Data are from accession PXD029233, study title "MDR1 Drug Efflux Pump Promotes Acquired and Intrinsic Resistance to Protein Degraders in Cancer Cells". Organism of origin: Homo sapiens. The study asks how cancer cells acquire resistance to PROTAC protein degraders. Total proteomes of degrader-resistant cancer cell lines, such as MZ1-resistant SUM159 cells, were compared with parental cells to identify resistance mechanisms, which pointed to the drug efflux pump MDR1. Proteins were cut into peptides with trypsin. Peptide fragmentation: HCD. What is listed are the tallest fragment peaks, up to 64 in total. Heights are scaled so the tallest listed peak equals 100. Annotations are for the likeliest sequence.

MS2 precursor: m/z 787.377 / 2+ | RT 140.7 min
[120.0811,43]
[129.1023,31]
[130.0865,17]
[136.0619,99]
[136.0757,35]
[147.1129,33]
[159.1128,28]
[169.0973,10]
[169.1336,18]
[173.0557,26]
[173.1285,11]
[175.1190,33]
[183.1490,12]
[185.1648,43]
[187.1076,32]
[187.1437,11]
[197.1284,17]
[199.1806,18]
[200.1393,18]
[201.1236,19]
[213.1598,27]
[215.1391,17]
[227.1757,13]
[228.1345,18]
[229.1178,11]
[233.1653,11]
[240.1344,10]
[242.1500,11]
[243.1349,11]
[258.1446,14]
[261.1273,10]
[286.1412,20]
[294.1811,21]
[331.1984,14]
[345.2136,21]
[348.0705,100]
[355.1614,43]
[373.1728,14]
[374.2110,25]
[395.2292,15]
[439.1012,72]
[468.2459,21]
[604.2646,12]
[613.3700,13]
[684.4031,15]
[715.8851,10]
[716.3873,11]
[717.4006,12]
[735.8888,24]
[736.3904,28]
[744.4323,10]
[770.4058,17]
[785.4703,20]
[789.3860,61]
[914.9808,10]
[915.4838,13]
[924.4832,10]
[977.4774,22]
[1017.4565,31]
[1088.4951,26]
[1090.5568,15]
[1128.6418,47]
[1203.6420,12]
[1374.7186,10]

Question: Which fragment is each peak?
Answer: 175.12 = y(1)+ +R, 604.26 = y(6)+, 1017.46 = y(10)+, 1088.50 = y(11)+ +A, 173.06 = b(1)+ +(carb)-E, 286.14 = b(2)+ +L, 373.17 = b(3)+ +S, 355.16 = b(3)-H2O+, 468.25 = b(4)-H2O+, 258.14 = a(2)+

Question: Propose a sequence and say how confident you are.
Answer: (carb)-ELSLAGNELGDEGAR
ID confidence: 90%
Other contenders: none in contention

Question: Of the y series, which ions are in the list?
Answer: y1, y6, y10 and y11.

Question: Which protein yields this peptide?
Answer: Ribonuclease inhibitor (RNH1, P13489), residues 288 to 302.

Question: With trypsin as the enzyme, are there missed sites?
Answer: None.